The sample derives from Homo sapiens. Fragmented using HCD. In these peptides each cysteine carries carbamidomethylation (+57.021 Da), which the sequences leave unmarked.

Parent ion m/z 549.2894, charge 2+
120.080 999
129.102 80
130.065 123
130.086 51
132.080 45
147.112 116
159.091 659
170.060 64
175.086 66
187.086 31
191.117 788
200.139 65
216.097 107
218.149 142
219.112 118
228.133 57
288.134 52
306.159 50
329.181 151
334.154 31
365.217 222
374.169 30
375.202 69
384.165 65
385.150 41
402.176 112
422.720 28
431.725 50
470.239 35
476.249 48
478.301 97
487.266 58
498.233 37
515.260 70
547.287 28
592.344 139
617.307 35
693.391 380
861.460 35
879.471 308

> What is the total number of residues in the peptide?
Its length is 9 residues.

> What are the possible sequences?
AFWTNLFAK (very strong)

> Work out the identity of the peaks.
120.080,imm(F)
129.102,y1-H2O
130.086,y1-NH3
147.112,y1
159.091,imm(W)
191.117,a2
200.139,y2-H2O
216.097,int. TN
218.149,y2
219.112,b2
228.133,int. NL
288.134,int. WT
306.159,int. FW-CO
329.181,int. TNL
334.154,int. FW
365.217,y3
375.202,int. NLF
384.165,int. WTN-H2O
402.176,int. WTN
431.725,y7-NH3^2+
476.249,int. TNLF
478.301,y4
515.260,int. WTNL
592.344,y5
693.391,y6
861.460,y7-H2O
879.471,y7

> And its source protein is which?
Liver carboxylesterase 1 (CES1, P23141), residues 545 to 553.

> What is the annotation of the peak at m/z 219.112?
The peak at m/z 219.112 comes from b2, that is, the first 2 residues (AF), charge 1+.